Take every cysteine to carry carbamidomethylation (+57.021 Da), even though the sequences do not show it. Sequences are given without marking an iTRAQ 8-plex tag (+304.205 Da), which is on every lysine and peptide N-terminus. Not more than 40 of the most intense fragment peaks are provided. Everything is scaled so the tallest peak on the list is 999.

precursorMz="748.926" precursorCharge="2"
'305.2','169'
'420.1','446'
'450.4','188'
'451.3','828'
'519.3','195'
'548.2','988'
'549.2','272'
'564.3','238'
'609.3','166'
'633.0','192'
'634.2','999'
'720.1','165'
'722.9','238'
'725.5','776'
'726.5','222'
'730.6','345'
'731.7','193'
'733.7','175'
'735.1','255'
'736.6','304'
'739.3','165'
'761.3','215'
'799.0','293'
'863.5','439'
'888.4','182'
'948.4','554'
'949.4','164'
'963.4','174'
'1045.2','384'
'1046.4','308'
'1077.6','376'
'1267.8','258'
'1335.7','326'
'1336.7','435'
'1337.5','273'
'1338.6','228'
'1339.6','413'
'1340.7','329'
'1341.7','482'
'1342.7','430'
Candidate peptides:
- DVDDPSLK, high
Mods: only the fixed ones
Monoisotopic mass: 1495.8343 Da
Bonds covered: 5 of 7
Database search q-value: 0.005
Source protein: Dolichyl-phosphate-mannose--protein mannosyltransferase 4 (PMT4, P46971)
Location: 18-25
Organism: Saccharomyces cerevisiae
Peak annotations: 451.3 (y1), 564.3 (y2), 863.5 (y5), 1077.6 (y7), 420.1 (b1), 519.3 (b2), 634.2 (b3)

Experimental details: Source organism: Saccharomyces cerevisiae. The digesting enzyme was trypsin. Fragmentation: CID. Expect fragment mass errors of up to 0.5 m/z.